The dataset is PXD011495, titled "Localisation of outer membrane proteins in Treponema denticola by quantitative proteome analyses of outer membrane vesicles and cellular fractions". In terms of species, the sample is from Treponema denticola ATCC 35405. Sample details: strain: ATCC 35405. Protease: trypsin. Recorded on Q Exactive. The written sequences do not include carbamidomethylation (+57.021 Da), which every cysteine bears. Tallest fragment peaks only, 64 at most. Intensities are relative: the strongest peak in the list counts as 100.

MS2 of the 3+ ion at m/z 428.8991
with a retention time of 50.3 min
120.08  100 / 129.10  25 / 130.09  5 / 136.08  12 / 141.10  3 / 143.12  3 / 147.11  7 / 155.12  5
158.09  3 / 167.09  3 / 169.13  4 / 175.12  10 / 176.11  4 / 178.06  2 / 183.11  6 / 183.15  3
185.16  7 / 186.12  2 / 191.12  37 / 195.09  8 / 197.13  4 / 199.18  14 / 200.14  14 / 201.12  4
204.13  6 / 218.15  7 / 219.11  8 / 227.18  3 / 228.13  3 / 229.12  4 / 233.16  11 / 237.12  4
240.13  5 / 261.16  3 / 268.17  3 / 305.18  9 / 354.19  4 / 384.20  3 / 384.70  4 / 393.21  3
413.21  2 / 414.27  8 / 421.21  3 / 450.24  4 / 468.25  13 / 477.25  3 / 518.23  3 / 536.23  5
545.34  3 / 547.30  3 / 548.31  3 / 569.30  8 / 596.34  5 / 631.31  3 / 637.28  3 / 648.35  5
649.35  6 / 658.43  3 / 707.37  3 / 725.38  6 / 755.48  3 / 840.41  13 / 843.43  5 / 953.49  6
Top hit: AFILDEKYTGK
Certainty: high, 99%
Precursor error: -0.5 ppm
Matched intensity: 66%
Backbone bonds with an ion: 9 of 10
Protein match: Peptidase, M24 family protein (TDE_1482, Q73MM6)
Organism: Treponema denticola
Order not shown by the fragments: A1-F2
Peaks accounted for:
120.08  100 "immonium F" / 129.10  25 "y1-H2O" / 130.09  5 "y1-NH3" / 136.08  12 "immonium Y" / 141.10  3 "none" / 143.12  3 "none" / 147.11  7 "y1" / 155.12  5 "none"
158.09  3 "none" / 167.09  3 "none" / 169.13  4 "none" / 175.12  10 "none" / 176.11  4 "none" / 178.06  2 "none" / 183.11  6 "none" / 183.15  3 "none"
185.16  7 "none" / 186.12  2 "y2-H2O" / 191.12  37 "a2" / 195.09  8 "none" / 197.13  4 "none" / 199.18  14 "internal IL-CO" / 200.14  14 "none" / 201.12  4 "internal LD-CO"
204.13  6 "y2" / 218.15  7 "none" / 219.11  8 "b2" / 227.18  3 "internal IL" / 228.13  3 "none" / 229.12  4 "internal LD" / 233.16  11 "internal FI-CO" / 237.12  4 "none"
240.13  5 "none" / 261.16  3 "internal FI" / 268.17  3 "none" / 305.18  9 "y3" / 354.19  4 "y6-H2O++" / 384.20  3 "none" / 384.70  4 "none" / 393.21  3 "internal KYT"
413.21  2 "none" / 414.27  8 "none" / 421.21  3 "internal EKY" / 450.24  4 "y4-H2O" / 468.25  13 "y4" / 477.25  3 "y8++" / 518.23  3 "none" / 536.23  5 "internal DEKY"
545.34  3 "none" / 547.30  3 "none" / 548.31  3 "none" / 569.30  8 "none" / 596.34  5 "y5" / 631.31  3 "none" / 637.28  3 "none" / 648.35  5 "none"
649.35  6 "none" / 658.43  3 "none" / 707.37  3 "y6-H2O" / 725.38  6 "y6" / 755.48  3 "none" / 840.41  13 "y7" / 843.43  5 "none" / 953.49  6 "y8"